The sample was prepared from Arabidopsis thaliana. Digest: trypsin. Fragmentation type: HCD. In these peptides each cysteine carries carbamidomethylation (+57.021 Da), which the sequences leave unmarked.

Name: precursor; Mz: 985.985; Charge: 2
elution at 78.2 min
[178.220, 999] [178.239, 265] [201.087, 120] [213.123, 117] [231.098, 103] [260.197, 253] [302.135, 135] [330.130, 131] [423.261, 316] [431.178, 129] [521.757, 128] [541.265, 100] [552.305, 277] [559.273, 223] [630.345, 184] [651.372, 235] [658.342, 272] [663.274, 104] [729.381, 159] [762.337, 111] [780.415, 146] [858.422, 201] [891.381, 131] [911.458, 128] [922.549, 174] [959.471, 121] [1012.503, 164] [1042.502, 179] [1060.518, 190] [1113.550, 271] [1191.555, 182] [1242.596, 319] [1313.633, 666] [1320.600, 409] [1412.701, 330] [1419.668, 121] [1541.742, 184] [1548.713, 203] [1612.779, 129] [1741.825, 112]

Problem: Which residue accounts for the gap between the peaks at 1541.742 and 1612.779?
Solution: Spacing 71.037 -> alanine (A), residue mass 71.037.

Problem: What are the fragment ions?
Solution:
1313.633 → y11
1320.600 → b12
1412.701 → y12
1242.596 → y10
423.261 → y3
552.305 → y4
658.342 → b6
1113.550 → y9
260.197 → y2
651.372 → y5
559.273 → b5
1548.713 → b14
858.422 → b8
1060.518 → b10
630.345 → a6
1541.742 → y13
1191.555 → b11
1042.502 → b10-H2O
1012.503 → y8
729.381 → b7
780.415 → y6
302.135 → internal TEA
330.130 → internal EAE
431.178 → internal TEAE
1612.779 → y14
521.757 → b10-H2O++
911.458 → y7
959.471 → b9
1419.668 → b13
201.087 → internal EA
213.123 → b2-NH3
1741.825 → y15
231.098 → internal TE
541.265 → b5-H2O

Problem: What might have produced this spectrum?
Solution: KTEAEVAETTMEVEYLK (almost certain, 99%)

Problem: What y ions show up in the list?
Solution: y2, y3, y4, y5, y6, y7, y8, y9, y10, y11, y12, y13, y14 and y15.

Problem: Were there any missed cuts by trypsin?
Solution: Missed cleavages: 1; C-terminal to K1.

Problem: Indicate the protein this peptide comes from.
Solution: PWWP domain-containing protein 3 (PDP3, Q9FNE4), residues 950 to 966 (shared; other genes: 3).